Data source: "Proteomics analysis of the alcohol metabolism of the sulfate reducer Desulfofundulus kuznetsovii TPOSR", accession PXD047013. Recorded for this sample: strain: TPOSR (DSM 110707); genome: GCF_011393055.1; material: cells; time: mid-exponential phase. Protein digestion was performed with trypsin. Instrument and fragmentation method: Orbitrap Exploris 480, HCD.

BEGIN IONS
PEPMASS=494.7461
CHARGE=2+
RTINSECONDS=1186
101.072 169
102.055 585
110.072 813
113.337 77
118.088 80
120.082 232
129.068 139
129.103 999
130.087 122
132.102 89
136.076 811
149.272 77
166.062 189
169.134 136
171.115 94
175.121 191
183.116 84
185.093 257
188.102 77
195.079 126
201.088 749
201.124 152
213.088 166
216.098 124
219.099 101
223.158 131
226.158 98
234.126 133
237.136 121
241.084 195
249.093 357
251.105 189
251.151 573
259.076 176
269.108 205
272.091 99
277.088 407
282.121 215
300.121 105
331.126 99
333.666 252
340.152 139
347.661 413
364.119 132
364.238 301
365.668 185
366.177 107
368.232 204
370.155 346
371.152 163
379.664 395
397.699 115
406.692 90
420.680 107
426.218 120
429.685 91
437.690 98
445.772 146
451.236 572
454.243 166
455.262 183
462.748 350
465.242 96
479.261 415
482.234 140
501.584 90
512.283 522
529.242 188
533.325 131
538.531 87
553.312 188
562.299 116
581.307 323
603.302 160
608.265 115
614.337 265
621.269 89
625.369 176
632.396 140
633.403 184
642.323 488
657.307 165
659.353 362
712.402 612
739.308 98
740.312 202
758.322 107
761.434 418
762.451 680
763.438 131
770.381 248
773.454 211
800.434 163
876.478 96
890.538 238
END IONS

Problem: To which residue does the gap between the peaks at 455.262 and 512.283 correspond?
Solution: The gap comes to 57.021. The residue that fits is glycine (G), residue mass 57.021.

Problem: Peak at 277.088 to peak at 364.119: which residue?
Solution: For a gap of 87.031, the match is serine (S), with residue mass 87.032.

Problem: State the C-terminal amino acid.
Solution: Residue: leucine or isoleucine (L/I).

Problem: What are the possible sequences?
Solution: M[Oxidation]ESLGSHVL
Chance of being right: 99%

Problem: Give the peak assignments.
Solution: 110.07 imm(H), 712.40 y7, 102.06 imm(E), 512.28 y5, 277.09 b2, 379.66 b7^2+, 249.09 a2, 462.75 precursor-CH4SO^2+, 368.23 y3, 740.31 b7-H2O, 455.26 y4, 259.08 b2-H2O, 625.37 y6, 213.09 b2-CH4SO, 364.12 b3, 758.32 b7, 300.12 b3-CH4SO, 132.10 y1